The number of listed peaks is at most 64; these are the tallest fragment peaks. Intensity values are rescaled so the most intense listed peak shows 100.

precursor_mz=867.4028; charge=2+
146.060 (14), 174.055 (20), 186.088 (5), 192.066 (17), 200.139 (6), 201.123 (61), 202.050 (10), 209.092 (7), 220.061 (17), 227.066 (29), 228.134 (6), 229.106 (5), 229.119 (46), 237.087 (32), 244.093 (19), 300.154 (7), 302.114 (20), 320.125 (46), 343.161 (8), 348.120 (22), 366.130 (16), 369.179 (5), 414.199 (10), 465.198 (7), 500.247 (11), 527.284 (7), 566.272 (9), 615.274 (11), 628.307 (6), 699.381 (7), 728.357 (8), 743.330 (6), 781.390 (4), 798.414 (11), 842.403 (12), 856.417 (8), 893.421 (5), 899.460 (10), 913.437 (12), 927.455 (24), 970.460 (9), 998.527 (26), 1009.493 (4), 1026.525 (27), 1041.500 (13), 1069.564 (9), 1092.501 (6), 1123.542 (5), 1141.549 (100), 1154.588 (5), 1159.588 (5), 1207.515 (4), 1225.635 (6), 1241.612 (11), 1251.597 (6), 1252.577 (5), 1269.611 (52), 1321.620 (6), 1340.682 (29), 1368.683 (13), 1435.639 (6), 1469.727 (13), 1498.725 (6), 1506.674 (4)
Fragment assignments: 186.09 [internal AN]; 200.14 [internal NL-28]; 201.12 [a2]; 228.13 [internal NL]; 229.12 [b2]; 237.09 [y1]; 244.09 [internal DQ]; 300.15 [b3]; 343.16 [internal NLD]; 348.12 [y2-18]; 366.13 [y2]; 414.20 [b4]; 465.20 [y3]; 500.25 [internal DREV]; 527.28 [b5]; 781.39 [b7-17]; 798.41 [b7]; 899.46 [a8]; 927.46 [b8]; 998.53 [a9]; 1009.49 [b9-17]; 1026.53 [b9]; 1092.50 [y8]; 1123.54 [b10-18]; 1141.55 [b10]; 1207.52 [y9]; 1241.61 [a11]; 1251.60 [b11-18]; 1252.58 [b11-17]; 1269.61 [b11]; 1340.68 [a12]; 1368.68 [b12]
Putative peptide: DLANLDREVDQVEW(+31.99) (fairly confident)
Modified residues: dioxidation on W14 | Theoretical neutral mass: 1732.7904 Da | Precursor error: +0.4 ppm | Share of listed intensity explained: 63% | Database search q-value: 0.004 | Precursor neutral mass: 1732.791 Da | Residues whose order the peaks leave open: D1-L2

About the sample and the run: Derived from Caenorhabditis elegans. Conditions of this sample: strain: syp-4::ha(ie29); gfp::cosa-1(meIs8); genotype: HA-tagged SYP-4, GFP-tagged COSA-1; material: meiotic nuclei from germline; time: young adult (48 hours after L1); medium: peptone-enriched nematode growth medium with E. coli OP50; treatment: bait: anti-HA antibody (SYP-4::HA); extract: anti-HA immunoprecipitation, in-gel digestion. Enzyme used for proteolysis: chymotrypsin.